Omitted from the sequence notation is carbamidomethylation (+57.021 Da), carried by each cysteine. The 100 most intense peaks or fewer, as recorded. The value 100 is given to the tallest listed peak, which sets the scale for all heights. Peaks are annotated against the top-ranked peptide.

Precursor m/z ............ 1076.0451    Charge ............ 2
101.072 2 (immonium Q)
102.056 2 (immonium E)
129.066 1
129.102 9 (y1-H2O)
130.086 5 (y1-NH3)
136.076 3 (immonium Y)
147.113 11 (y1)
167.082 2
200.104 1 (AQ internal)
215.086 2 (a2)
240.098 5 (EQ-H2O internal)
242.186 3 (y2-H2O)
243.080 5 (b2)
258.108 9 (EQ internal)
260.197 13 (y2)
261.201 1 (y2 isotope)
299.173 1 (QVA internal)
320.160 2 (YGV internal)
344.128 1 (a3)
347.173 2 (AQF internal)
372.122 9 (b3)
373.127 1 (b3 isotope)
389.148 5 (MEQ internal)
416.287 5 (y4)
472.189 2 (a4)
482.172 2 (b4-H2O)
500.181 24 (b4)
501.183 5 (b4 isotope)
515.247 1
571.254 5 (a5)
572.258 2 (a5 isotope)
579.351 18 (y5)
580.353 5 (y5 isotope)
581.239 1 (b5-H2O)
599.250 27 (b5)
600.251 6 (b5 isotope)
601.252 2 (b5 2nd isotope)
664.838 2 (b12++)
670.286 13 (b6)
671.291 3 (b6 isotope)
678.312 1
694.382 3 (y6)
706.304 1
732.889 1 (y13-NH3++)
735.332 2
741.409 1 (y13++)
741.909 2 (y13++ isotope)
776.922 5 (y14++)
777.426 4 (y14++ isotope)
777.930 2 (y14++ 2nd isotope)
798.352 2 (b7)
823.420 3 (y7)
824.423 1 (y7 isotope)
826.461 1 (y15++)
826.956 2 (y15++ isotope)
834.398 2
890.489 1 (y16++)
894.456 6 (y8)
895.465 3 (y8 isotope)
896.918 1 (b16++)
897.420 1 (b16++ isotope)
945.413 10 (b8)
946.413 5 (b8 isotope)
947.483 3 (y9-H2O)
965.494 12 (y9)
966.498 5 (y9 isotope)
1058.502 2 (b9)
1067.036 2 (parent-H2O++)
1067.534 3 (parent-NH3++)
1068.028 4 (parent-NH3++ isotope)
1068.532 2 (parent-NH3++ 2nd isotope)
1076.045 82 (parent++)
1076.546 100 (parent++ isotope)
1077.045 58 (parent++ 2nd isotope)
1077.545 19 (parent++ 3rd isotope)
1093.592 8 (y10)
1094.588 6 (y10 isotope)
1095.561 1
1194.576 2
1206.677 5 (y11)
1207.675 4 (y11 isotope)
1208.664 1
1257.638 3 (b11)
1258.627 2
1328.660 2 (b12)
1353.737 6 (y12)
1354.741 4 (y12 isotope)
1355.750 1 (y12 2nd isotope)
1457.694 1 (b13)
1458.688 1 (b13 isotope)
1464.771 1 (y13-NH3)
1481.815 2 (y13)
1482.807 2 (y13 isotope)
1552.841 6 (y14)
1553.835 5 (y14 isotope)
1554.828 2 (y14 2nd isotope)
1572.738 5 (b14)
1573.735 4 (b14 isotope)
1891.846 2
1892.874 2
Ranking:
1. (-17.03)-QMEQVAQFLKAAEDYGVIK (firm, 99%)
Modifications: cyclisation to pyroglutamate on the N-terminus
Formula: C97H151N23O30S
Precursor error: +1.8 ppm
Share of listed intensity explained: 97%
Bonds covered: 17 of 18
From protein: Transgelin (TAGLN, Q01995)
Species: Homo sapiens
Neutral mass: 2150.076 Da
Residues the ladder does not order: Q1-M2

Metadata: Origin (species): Homo sapiens. Recorded for this sample: material: prostate tissue, formalin-fixed paraffin-embedded; method: Super-SILAC spike-in standard, SAX fractionation, Q Exactive; extract: whole cell protein extract, FASP digest. Proteolysis was carried out with trypsin. Fragmentation technique: HCD.